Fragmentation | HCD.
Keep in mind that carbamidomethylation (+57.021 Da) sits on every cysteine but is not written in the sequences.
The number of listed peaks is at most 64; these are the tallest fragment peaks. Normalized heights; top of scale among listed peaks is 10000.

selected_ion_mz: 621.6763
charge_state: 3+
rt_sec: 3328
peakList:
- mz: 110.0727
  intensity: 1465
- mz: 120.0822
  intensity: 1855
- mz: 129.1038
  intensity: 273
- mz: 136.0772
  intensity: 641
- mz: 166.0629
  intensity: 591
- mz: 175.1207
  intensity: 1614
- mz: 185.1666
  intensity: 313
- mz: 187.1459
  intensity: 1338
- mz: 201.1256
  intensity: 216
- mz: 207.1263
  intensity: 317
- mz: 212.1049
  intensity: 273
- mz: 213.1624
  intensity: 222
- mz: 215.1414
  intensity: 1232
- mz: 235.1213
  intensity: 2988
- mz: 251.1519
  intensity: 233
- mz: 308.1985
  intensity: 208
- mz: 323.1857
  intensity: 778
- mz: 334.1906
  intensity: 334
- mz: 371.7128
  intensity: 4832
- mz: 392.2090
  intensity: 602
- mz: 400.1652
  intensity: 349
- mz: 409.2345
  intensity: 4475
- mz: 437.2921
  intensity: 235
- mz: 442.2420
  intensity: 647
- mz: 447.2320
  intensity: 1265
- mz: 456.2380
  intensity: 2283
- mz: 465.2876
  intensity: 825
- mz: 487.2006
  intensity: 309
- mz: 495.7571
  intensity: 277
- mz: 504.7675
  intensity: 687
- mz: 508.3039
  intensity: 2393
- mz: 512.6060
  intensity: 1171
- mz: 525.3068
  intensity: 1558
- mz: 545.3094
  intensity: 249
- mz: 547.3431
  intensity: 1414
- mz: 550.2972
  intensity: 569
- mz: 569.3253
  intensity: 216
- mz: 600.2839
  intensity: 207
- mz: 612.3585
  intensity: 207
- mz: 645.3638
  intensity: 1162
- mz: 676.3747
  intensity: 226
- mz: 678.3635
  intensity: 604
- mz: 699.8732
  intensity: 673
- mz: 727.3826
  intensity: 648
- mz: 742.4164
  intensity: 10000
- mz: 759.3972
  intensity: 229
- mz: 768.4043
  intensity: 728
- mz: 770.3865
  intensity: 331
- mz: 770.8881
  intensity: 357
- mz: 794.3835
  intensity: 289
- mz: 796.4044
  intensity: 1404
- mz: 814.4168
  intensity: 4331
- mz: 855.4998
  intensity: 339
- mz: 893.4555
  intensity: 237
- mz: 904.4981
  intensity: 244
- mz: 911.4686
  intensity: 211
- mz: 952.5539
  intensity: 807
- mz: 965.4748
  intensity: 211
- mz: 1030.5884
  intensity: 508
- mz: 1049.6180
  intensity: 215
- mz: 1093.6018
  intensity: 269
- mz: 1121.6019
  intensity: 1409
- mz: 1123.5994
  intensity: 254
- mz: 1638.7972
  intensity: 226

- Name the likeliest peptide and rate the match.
  TLLHFDSPPIPHVPHR
Assignment confidence: 0.99

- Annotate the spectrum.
  175.1207: y1
409.2345: y3
508.3039: y4
645.3638: y5
323.1857: y5 2+
742.4164: y6
371.7128: y6 2+
855.4998: y7
952.5539: y8
1049.6180: y9
525.3068: y9 2+
699.8732: y12 2+
768.4043: y13 2+
512.6060: y13 3+
550.2972: y14 3+
215.1414: b2
465.2876: b4
612.3585: b5
727.3826: b6
814.4168: b7
911.4686: b8
456.2380: b8 2+
504.7675: b9 2+
1121.6019: b10
678.3635: b12 2+
392.2090: y3-NH3
759.3972: y13-H2O 2+
796.4044: b7-H2O
893.4555: b8-H2O
447.2320: b8-H2O 2+
495.7571: b9-H2O 2+
187.1459: a2
437.2921: a4
207.1263: internal PH-CO
235.1213: internal PH
251.1519: internal LH
308.1985: internal PPI
334.1906: internal PHV
400.1652: internal HFD
487.2006: internal HFDS
110.0727: imm. H
120.0822: imm. F